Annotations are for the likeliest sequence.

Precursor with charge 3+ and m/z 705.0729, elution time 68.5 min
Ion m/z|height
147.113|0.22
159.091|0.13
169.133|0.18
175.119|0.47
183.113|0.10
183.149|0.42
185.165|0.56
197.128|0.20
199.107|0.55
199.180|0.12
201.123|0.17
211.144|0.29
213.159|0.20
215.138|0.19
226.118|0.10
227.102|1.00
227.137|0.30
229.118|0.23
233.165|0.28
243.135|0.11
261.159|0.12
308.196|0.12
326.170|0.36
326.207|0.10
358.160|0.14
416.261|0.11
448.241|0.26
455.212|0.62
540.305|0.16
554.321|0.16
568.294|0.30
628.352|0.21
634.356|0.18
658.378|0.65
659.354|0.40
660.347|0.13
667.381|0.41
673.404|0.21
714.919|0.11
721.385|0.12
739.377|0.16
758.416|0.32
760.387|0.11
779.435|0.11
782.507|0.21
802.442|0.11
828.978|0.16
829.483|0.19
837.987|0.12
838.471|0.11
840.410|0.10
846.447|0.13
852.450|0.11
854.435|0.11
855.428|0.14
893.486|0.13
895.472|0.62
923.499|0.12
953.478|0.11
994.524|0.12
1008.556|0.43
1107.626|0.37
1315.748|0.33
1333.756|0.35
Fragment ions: 175.119 (y1 +R), 416.261 (y3 +LQ), 659.354 (y5 +NE), 758.416 (y6 +V), 895.472 (y7 +H), 448.241 (y7^2), 1008.556 (y8 +I), 1107.626 (y9 +V), 554.321 (y9^2), 1333.756 (y11 +P[Oxidation]L), 667.381 (y11^2), 837.987 (y14^2 +VEI), 634.356 (y16^3 +PE), 213.159 (b2 +VL), 1315.748 (y11-18), 658.378 (y11-18^2), 714.919 (y12-18^2), 779.435 (y13-18^2), 828.978 (y14-18^2), 185.165 (a2), 183.149 (internal LP-28), 199.107 (internal PE-28), 201.123 (internal EV-28), 211.144 (internal LP), 215.138 (internal EI-28), 227.102 (internal PE), 227.137 (internal IP[Oxidation]), 229.118 (internal EV), 243.135 (internal EI), 326.170 (internal PEV), 326.207 (internal P[Oxidation]LV), 358.160 (internal EVE), 455.212 (internal PEVE), 568.294 (internal PEVEI), 829.483 (y14-18^2 isotope)
Top candidate: VLPEVEIP[Oxidation]LVIHVNELQR
Match confidence: 0.75
Neutral mass: 2112.197 Da

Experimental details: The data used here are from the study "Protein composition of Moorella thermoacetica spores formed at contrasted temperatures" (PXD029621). Source organism: Moorella thermoacetica ATCC 39073. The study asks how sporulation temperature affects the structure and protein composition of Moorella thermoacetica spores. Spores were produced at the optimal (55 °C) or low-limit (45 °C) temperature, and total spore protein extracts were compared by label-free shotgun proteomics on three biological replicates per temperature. Spores lysed by bead beating, proteins given a short SDS-PAGE migration and in-gel trypsin digestion; nanoLC C18 75-min gradient on a Q Exactive Plus, data-dependent HCD, label-free spectral counting. Sample details: strain: ATCC 39073; material: spores; treatment: sporulation at 55 °C; medium: meat liver agar; extract: total spore protein extract. The proteins were cleaved with trypsin. Spectra were acquired by HCD fragmentation; the instrument was Exactive Plus.